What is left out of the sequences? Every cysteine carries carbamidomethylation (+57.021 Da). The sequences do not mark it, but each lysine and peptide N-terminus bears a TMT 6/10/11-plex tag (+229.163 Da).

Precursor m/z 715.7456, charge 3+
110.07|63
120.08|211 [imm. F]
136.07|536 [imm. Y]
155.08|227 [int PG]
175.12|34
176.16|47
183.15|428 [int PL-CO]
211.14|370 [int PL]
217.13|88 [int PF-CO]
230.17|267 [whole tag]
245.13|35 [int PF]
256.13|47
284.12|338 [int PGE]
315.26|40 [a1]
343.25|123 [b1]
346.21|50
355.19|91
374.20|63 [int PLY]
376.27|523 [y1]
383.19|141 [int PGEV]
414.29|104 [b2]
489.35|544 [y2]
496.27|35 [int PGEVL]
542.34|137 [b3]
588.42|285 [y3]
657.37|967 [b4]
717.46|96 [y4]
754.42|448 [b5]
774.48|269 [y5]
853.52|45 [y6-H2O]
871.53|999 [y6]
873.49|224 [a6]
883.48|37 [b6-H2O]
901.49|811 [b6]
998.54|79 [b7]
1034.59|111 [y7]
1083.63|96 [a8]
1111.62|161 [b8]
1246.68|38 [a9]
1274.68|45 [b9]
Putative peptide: LAQDPFPLYPGEVLK - 99%
Error: -6.4 ppm
Intensity explained: 96%
Cleavages seen: 14 of 14
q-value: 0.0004
Protein: Major vault protein (NEMVEDRAFT_v1g190506, A7SJL4)
Species: Nematostella vectensis
Measured neutral mass: 2144.215 Da
Residues whose order the peaks leave open: none

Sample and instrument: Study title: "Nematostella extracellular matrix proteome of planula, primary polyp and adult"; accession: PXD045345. organism=Nematostella vectensis. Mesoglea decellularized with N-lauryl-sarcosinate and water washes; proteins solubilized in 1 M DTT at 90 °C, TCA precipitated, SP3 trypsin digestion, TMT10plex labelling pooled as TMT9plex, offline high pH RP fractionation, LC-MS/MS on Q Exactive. Sample details: material: decellularized mesoglea (extracellular matrix). The digesting enzyme was trypsin. MS/MS acquired on Q Exactive.